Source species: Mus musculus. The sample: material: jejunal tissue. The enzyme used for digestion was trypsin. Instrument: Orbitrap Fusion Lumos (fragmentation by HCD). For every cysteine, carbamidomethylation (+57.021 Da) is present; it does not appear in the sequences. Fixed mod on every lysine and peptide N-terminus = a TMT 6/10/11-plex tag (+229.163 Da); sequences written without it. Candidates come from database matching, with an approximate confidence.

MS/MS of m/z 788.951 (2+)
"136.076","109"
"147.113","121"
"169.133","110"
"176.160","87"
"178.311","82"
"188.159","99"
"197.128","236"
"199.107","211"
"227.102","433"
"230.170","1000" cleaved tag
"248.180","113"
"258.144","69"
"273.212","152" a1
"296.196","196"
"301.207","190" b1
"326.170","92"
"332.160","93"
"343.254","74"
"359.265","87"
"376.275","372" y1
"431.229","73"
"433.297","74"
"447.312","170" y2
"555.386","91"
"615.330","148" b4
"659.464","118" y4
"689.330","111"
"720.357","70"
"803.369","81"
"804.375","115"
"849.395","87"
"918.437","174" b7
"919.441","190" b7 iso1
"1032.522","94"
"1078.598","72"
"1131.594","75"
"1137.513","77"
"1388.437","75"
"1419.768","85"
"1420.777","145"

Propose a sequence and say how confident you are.
  AAQDSTDLVAK (prob. 0.99)